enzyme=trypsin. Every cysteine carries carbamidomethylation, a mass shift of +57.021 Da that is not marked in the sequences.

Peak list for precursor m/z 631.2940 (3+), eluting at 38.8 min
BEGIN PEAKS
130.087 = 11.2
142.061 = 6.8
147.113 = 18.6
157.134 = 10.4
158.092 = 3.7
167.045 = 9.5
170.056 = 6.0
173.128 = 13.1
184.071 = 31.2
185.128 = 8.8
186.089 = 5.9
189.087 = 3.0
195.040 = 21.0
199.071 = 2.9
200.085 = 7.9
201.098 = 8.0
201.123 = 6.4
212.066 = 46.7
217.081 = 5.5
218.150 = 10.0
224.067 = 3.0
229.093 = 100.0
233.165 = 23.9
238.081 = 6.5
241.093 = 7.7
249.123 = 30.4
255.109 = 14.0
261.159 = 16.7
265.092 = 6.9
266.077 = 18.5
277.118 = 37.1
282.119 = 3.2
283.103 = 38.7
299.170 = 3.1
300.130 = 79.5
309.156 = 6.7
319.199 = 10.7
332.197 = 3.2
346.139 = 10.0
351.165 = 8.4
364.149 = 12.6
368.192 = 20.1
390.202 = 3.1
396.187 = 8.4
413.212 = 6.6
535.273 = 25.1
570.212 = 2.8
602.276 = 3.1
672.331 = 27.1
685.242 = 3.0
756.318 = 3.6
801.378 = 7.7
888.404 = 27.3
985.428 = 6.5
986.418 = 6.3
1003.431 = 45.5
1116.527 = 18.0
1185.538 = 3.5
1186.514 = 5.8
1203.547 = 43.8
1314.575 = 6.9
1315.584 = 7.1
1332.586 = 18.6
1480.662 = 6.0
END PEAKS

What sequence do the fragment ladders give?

With a charge of 3+, the precursor at m/z 631.2940 amounts to 1890.860 Da as a neutral molecule.

From a start of water plus a proton (19.018), the y ions read from the C-terminal end:
y1 147.113: +128.095 = K
y2 218.150: +71.037 = A
y3 319.199: +101.049 = T
y5 535.273: +216.074 = maybe D + T, or E + S; order not shown
y6 672.331: +137.058 = H
y7 801.378: +129.047 = E
y8 888.404: +87.026 = S
y9 1003.431: +115.027 = D
y11 1203.547: +200.116 = maybe L/I + S, or T + V; order not shown
y12 1332.586: +129.039 = E
Last y -> MH+ (whole peptide): 559.28 = residues not identified by this step

b series | from N-terminus | start H+ (1.007):
b2 229.093: +228.086 = maybe M + P, or N + N; order not shown
b3 300.130: +71.037 = A
b4 413.212: +113.082 = L/I

Across the two ladders, b 413.212 to the complement of y 1332.586: 147.08 = F

From these steps alone: <228.086>ALFE<200.116>DSEH<216.074>TAK. L = Leu or Ile.

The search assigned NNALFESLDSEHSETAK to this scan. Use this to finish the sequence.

- NN: calculated 228.086, observed 228.086
- SL: calculated 200.116, observed 200.116
- SE: calculated 216.075, observed 216.074
Calculated mass 1890.860 Da; observed 1890.860 Da.

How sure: confident, 99%
Fragment assignments: 229.093 b2, 300.130 b3, 212.066 b2-NH3, 1003.431 y9, 1203.547 y11, 283.103 b3-NH3, 277.118 int FE, 249.123 int FE-CO, 888.404 y8, 672.331 y6, 535.273 y5, 233.165 int LF-CO, 147.113 y1, 1332.586 y12, 261.159 int LF, 364.149 int FES, 130.087 y1-NH3, 319.199 y3, 157.134 int AL-CO, 218.150 y2, 346.139 int FES-H2O, 185.128 int AL, 396.187 b4-NH3, 201.098 a2, 801.378 y7, 1315.584 y12-H2O 13C, 1314.575 y12-H2O, 413.212 b4, 985.428 y9-H2O, 201.123 y2-NH3, 186.089 int NA, 1186.514 y11-NH3, 217.081 int ES, 158.092 int NA-CO, 1185.538 y11-H2O, 332.197 int ALF, 282.119 b3-H2O, 602.276 y11^2, 299.170 int NAL, 390.202 int LFE, 189.087 int ES-CO, 199.071 int ES-H2O